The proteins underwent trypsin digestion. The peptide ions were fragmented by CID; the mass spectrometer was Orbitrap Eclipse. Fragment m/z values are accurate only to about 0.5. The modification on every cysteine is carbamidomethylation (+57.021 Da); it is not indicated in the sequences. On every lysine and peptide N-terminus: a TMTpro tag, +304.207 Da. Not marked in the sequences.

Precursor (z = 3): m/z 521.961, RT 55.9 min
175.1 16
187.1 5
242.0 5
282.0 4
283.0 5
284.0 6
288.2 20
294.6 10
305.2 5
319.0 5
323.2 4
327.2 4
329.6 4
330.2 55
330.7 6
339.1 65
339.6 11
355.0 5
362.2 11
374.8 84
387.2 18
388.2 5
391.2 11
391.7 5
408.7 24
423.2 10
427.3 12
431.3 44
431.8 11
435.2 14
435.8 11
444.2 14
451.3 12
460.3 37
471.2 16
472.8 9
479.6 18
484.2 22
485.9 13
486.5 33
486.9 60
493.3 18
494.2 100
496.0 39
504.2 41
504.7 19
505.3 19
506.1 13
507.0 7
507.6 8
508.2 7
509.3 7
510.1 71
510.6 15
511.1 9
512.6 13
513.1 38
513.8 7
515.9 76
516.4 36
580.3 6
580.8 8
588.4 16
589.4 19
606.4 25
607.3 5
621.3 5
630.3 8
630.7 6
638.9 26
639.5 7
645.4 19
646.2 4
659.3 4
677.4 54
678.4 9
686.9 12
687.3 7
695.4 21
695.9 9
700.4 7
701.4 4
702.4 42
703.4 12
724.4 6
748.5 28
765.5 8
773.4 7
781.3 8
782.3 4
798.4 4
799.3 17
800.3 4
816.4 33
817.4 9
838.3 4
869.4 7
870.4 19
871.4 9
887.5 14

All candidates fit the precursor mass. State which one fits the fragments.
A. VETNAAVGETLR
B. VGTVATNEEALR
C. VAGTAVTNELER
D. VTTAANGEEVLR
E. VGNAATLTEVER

Option D, VTTAANGEEVLR. Matched ions (b and y): 7 for A, 3 for B, 4 for C, 17 for D and 3 for E.

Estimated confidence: 99%
What each peak is: y1 = 175.1, y2 = 288.2, y5^2+ = 323.2, y3 = 387.2, y3 M+1 = 388.2, y7^2+ = 408.7, b6^2+ = 431.8, y8^2+ = 444.2, b7^2+ = 460.3, b3-H2O = 588.4, b3 = 606.4, b3 M+1 = 607.3, b10^2+ = 638.9, y5 = 645.4, y5 M+1 = 646.2, b4 = 677.4, b4 M+1 = 678.4, b11^2+ = 695.4, y6 = 702.4, y6 M+1 = 703.4, b5 = 748.5, y7-H2O = 798.4, y7 = 816.4, y7 M+1 = 817.4, y8-H2O = 869.4, y8 = 887.5